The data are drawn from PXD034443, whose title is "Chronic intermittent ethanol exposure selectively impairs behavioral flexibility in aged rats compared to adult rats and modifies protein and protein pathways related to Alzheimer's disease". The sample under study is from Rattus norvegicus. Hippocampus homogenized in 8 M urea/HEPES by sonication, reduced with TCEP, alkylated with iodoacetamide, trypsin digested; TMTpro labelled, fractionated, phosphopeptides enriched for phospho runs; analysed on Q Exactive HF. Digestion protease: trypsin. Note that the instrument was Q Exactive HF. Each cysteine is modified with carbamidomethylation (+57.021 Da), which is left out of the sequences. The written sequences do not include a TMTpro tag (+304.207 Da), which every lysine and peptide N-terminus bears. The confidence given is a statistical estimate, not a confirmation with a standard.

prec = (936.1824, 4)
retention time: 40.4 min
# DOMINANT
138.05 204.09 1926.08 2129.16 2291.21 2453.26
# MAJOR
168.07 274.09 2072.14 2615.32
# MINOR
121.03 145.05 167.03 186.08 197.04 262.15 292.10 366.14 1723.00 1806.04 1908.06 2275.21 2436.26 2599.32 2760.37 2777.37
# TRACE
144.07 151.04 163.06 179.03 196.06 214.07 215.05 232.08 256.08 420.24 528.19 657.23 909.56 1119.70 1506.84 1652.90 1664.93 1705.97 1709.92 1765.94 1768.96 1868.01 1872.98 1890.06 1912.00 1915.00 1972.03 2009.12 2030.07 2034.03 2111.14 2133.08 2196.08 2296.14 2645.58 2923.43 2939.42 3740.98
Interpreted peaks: [(262.15, "y2"), (420.24, "b1"), (909.56, "b3"), (1119.70, "b5"), (138.05, "HexNAc fragment"), (144.07, "HexNAc fragment"), (168.07, "HexNAc-2H2O"), (186.08, "HexNAc-H2O"), (204.09, "HexNAc"), (274.09, "NeuAc-H2O"), (292.10, "NeuAc"), (366.14, "HexHexNAc"), (528.19, "Hex2HexNAc"), (657.23, "HexHexNAcNeuAc"), (1723.00, "Y0"), (1926.08, "Y1"), (2072.14, "Y1+Fuc"), (2129.16, "Y2"), (2275.21, "Y2+Fuc"), (2291.21, "Y3"), (2453.26, "Y4"), (2615.32, "Y5")]
Candidate sequences:
1) DGKPLLN(HexNAc3Hex6Fuc1NeuAc1)DSR (prob. 90%)
Mods: an N-glycan of composition HexNAc3Hex6Fuc1NeuAc1 on N7
Formula: C139[13C]14H255N21[15N]4O80
Bond coverage: 4 of 9
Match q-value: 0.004
Species: Rattus norvegicus